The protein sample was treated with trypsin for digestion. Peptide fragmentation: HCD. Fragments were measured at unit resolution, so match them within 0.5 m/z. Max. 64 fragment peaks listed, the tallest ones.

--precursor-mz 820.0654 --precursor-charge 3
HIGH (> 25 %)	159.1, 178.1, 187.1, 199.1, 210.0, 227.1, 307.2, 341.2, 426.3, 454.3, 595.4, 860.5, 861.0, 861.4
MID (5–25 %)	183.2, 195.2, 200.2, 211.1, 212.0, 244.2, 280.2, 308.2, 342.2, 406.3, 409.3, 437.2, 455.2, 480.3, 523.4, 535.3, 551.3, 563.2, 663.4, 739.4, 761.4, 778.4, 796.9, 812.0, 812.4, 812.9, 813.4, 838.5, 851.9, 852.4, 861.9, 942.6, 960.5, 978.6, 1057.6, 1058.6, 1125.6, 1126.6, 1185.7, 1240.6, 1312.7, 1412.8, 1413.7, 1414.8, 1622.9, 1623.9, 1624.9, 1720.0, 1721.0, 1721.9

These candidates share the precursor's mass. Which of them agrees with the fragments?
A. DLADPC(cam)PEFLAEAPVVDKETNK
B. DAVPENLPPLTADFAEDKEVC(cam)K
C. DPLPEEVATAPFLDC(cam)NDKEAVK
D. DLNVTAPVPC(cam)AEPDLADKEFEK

B, peptide DAVPENLPPLTADFAEDKEVC(cam)K.

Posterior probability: 99%
Ions assigned:
- 307.2: y2
- 406.3: y3
- 535.3: y4
- 663.4: y5
- 778.4: y6
- 454.3: y7(2+)
- 978.6: y8
- 1125.6: y9
- 563.2: y9(2+)
- 1240.6: y10
- 1412.8: y12
- 1622.9: y14
- 812.0: y14(2+)
- 1720.0: y15
- 860.5: y15(2+)
- 187.1: b2
- 739.4: b7
- 761.4: y6-17
- 960.5: y8-18
- 159.1: a2
- 1126.6: y9 isotope
- 1721.0: y15 isotope